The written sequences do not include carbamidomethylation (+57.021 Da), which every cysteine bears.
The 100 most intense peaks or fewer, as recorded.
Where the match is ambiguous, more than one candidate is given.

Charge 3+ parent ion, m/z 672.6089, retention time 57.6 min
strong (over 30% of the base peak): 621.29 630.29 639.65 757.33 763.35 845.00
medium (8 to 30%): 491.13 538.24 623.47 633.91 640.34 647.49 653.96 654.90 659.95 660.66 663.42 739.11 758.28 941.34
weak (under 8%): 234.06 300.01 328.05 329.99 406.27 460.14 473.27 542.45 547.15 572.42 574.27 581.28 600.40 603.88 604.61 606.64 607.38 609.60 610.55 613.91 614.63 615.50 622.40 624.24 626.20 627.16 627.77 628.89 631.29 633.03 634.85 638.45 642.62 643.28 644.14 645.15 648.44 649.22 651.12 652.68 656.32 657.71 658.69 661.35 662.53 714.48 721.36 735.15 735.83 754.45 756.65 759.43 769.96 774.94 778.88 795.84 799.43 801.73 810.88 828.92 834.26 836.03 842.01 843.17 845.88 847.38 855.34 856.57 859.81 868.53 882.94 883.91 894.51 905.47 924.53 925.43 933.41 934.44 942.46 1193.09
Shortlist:
  MGPSSSPIPSPS(+79.97)PS(+79.97)PTDSK: 60%
  MGPSSSPIPSPS(+79.97)PSPT(+79.97)DSK: 15%
  MGPSSSPIPSPS(+79.97)PSPTDS(+79.97)K: 10%
The peaks do not settle the modification site.
Protein: Protein kinase C gamma type (Prkcg, P63318)
Location: 317-335
Organism: Mus musculus
Measured neutral mass: 2014.805 Da
Peak identities, taking the likeliest candidate: 630.29 = y11++, 621.29 = y11-H2O++, 639.65 = prec-H3PO4+++, 757.33 = b8, 538.24 = y9++, 758.28 = b8 M+1, 941.34 = b10, 942.46 = b10 M+1, 234.06 = y2, 460.14 = b5

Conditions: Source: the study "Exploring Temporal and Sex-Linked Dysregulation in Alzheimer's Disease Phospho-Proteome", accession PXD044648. The sample under study is from Mus musculus. The sample: material: hippocampus; time: 9 months of age; extract: TiO2-enriched phosphopeptides. The proteins were cleaved with trypsin. Fragmentation by CID; spectra measured on LTQ Orbitrap Elite. MS2 resolution: low (0.5 m/z tolerance).